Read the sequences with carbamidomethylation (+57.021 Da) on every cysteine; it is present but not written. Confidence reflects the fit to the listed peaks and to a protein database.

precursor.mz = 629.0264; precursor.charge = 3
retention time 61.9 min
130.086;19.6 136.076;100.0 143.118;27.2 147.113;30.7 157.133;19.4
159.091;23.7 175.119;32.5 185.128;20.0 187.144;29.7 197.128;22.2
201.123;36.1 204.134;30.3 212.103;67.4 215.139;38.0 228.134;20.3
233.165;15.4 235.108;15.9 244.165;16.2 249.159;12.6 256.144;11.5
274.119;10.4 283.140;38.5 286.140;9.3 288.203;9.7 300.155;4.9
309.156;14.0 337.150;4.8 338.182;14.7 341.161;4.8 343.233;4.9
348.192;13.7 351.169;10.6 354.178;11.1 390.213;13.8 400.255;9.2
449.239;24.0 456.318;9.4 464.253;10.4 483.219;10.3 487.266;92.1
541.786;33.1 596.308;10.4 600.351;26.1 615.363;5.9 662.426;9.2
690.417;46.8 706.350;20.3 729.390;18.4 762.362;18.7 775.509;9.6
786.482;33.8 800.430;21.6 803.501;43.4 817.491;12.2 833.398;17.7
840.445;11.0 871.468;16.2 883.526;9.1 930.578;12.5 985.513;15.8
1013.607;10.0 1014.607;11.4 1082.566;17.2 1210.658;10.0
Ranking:
  KITIYAIPNAAELPWGK 0.99
Elemental formula: C90H141N21O23
Mass error: +3.4 ppm
Explained intensity: 71%
Cleavages seen: 13 of 16
Order not shown by the fragments: K1-T3, Y5-A6
Labelled peaks: 130.086 is y1-17 | 136.076 is Imm-Y | 147.113 is y1 | 157.133 is internal AI-28 | 159.091 is Imm-W | 185.128 is internal AI | 187.144 is internal IT-28 | 197.128 is internal IT-18 | 204.134 is y2 | 212.103 is internal PN | 215.139 is internal IT | 235.108 is internal YA | 283.140 is internal PNA | 341.161 is internal PWG | 343.233 is b3 | 348.192 is internal IYA | 354.178 is internal PNAA | 390.213 is y3 | 449.239 is internal TIYA | 456.318 is b4 | 483.219 is internal PNAAE | 487.266 is y4 | 541.786 is y10^2+ | 596.308 is internal PNAAEL | 600.351 is y5 | 662.426 is a6 | 690.417 is b6 | 729.390 is y6 | 775.509 is a7 | 786.482 is b7-17 | 800.430 is y7 | 803.501 is b7 | 871.468 is y8 | 883.526 is b8-17 | 985.513 is y9 | 1014.607 is b9 | 1082.566 is y10

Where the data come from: The digesting enzyme was trypsin. Acquisition instrument: Q Exactive HF.